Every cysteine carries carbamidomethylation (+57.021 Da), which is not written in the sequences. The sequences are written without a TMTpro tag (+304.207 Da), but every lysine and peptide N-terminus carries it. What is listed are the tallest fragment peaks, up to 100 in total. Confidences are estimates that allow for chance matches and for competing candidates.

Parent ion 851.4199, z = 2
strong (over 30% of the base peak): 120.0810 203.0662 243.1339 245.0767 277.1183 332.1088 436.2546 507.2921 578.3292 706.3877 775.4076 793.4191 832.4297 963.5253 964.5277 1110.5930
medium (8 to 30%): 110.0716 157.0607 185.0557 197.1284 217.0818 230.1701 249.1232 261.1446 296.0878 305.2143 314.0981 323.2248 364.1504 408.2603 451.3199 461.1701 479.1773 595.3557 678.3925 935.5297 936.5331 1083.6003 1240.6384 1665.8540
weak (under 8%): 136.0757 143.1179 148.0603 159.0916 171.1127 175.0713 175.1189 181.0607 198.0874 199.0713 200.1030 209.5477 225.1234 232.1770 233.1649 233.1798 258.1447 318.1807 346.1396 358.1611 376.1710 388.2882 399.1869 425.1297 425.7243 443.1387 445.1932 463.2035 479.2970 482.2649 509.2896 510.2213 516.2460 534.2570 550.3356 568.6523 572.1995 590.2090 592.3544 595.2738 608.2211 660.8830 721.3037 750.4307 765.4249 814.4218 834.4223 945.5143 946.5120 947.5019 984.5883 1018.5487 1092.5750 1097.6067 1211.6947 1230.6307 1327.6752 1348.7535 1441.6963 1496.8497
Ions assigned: immonium F at 120.0810 | internal-GL-CO at 143.1179 | internal-GL at 171.1127 | internal-SD-CO at 175.0713 | internal-SD-H2O at 185.0557 | internal-ES-H2O at 199.0713 | internal-AQ at 200.1030 | internal-SD at 203.0662 | internal-ES at 217.0818 | y2-H2O at 243.1339 | internal-DE at 245.0767 | internal-FE-CO at 249.1232 | internal-SGL at 258.1447 | y2 at 261.1446 | internal-FE at 277.1183 | intact tag at 305.2143 | internal-ESD-H2O at 314.0981 | internal-GLF at 318.1807 | internal-ESD at 332.1088 | internal-FES-H2O at 346.1396 | y3-H2O at 358.1611 | internal-FES at 364.1504 | y3 at 376.1710 | a1 at 408.2603 | b1 at 436.2546 | y4-H2O at 445.1932 | y4 at 463.2035 | internal-FESD at 479.1773 | a2 at 479.2970 | b2 at 507.2921 | a3 at 550.3356 | b3 at 578.3292 | a4 at 678.3925 | b4 at 706.3877 | y6-H2O at 721.3037 | a5 at 765.4249 | b5-H2O at 775.4076 | b5 at 793.4191 | b6-H2O at 832.4297 | a7 at 935.5297 | b7-H2O at 945.5143 | b7 at 963.5253 | b8-H2O at 1092.5750 | b8 at 1110.5930 | b11 at 1441.6963
Proposed peptide: MAAQSGLFESDEL
How sure: 99%
Elemental formula: C67[13C]7H117N15[15N]2O26S | Calculated mass: 1700.8252 Da | Explained intensity: 72% | Backbone bonds with an ion: 10 of 12 | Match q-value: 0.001 | Source protein: Myotilin isoform X1 (MYOT, A0A9F2NW81) | Position in protein: 506-518 | Measured neutral mass: 1700.825 Da | Order not shown by the fragments: G6-L7, E12-L13

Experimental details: The sample was obtained from Python bivittatus. Conditions of this sample: material: heart ventricle tissue; mixed: pooled feeding timepoints (TMT multiplex). Digestion was done with trypsin. The instrument in this experiment was Q Exactive HF-X. Note that fragments of known charge are reported as if singly charged.